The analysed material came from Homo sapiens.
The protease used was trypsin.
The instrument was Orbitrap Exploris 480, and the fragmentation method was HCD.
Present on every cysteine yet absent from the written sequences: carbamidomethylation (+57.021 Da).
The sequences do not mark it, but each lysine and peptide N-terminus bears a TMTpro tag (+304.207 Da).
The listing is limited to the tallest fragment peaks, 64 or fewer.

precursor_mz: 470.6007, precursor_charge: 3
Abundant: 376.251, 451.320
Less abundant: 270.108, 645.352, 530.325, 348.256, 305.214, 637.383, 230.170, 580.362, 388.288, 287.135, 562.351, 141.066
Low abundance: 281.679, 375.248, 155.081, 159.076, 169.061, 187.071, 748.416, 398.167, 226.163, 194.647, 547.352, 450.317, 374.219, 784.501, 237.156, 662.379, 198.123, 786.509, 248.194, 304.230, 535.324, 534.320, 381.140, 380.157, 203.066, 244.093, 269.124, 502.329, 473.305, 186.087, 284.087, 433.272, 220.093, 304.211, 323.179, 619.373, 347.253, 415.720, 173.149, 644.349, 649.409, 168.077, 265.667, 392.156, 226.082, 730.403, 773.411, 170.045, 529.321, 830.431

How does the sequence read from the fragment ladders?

From precursor m/z 470.6007 and charge 3+, the neutral mass comes to 1408.780 Da.

Take water plus a proton (19.018) as the start and read the y series from the C-terminus:
y1 451.320: +432.302 = K(+304.21)
y2 580.362: +129.042 = E
y3 637.383: +57.021 = G
Taking the last y ion from MH+ leaves 772.40 = a gap, left open

b ladder from the N-terminus, baseline proton = 1.007:
b1 376.251: +375.244 = A with the terminal +304.21
b2 473.305: +97.054 = P
b3 530.325: +57.020 = G
b4 645.352: +115.027 = D
b5 773.411: +128.059 = Q
b6 830.431: +57.020 = G
Mass difference, last b ion to MH+ minus H2O: 561.35 = a gap that could be E + K(+304.21)

The matching sequence is APGDQGEK, which has a calculated mass of 1408.781 Da.

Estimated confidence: 0.99
Fragment assignments:
155.081,PG internal
159.076,GE-CO internal
169.061,GE-H2O internal
186.087,QG internal
187.071,GE internal
226.163,y1^2
244.093,DQ internal
270.108,PGD internal
281.679,y2-H2O^2
305.214,intact tag
348.256,a1
374.219,y4-H2O^2
376.251,b1
398.167,PGDQ internal
451.320,y1
473.305,b2
502.329,a3
530.325,b3
562.351,y2-H2O
580.362,y2
619.373,y3-H2O
637.383,y3
645.352,b4
748.416,y4-NH3
773.411,b5
830.431,b6